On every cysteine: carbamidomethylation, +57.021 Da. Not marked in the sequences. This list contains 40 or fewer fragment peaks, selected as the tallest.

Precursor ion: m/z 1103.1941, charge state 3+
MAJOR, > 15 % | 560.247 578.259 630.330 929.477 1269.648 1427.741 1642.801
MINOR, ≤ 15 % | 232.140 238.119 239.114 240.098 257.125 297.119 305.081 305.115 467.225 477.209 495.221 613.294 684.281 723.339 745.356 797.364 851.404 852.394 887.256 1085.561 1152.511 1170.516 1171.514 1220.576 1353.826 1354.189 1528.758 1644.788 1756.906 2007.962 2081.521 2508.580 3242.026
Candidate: QQGPTTQQPGDYNHLNTGTPSGVAIDNANVGR
ID confidence: good, 90%
Mass error: -0.3 ppm | Intensity explained: 60% | Cleavages seen: 11 of 31 | Organism: Sordaria macrospora | Neutral mass: 3306.560 Da | Residues whose order the peaks leave open: G3-T6, Q7-L15, G18-T19, P20-S21, G22-V23, A24-I25, N27-V30, G31-R32
Labelled peaks:
y13: 1269.648
y6: 630.330
y9: 929.477
y17: 1642.801
y15: 1427.741
b8-H2O: 851.404
b2-H2O: 239.114
b2-NH3: 240.098
y7: 745.356
b5-NH3: 495.221
b2: 257.125
y16: 1528.758
y11: 1085.561
b6: 613.294
b3-NH3: 297.119
y2: 232.140
b7-H2O: 723.339
b8-NH3: 852.394

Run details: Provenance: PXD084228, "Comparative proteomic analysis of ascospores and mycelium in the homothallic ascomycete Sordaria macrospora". The sample was obtained from Sordaria macrospora. Sample conditions: genotype: wild type; medium: SWG medium. Protein digestion was performed with trypsin. Tandem mass spectra were obtained on Q Exactive HF by means of HCD fragmentation.